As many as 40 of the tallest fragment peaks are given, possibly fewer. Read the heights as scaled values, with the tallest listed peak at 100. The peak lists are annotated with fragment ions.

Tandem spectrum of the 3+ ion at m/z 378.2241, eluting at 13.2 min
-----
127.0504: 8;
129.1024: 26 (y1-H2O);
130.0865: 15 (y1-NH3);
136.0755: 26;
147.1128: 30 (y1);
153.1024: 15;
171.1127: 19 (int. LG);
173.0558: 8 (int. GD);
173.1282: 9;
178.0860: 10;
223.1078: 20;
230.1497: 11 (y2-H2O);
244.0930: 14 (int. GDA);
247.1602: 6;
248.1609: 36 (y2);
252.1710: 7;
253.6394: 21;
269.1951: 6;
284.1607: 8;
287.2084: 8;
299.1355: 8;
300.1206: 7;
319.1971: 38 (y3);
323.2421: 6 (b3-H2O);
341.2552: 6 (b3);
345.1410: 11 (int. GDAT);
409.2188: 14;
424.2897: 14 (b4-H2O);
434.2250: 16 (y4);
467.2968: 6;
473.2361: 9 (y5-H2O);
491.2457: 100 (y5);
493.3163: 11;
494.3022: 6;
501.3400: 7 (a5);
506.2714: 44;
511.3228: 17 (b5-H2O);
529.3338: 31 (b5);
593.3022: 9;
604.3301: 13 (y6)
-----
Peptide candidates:
  KVLTSLGDATK - high
Modifications: none
Molecular formula: C49H89N13O17
Calculated monoisotopic mass: 1131.6499 Da
Precursor error: +0.5 ppm
Intensity explained: 63%
Cleavages seen: 7 of 10
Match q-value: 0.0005
Source protein: Hemoglobin subunit gamma-1 (HBG1, P69891)
Protein positions: 67-77
Species: Homo sapiens
Residues whose order the peaks leave open: K1-L3, T4-S5

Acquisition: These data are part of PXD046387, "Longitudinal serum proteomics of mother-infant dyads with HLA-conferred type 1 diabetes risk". This sample is of Homo sapiens origin. Sample details: material: cord blood serum; clinical group: HLA-conferred type 1 diabetes risk; time: birth. Cleaved with trypsin. Tandem mass spectra were obtained on Q Exactive HF by means of HCD fragmentation.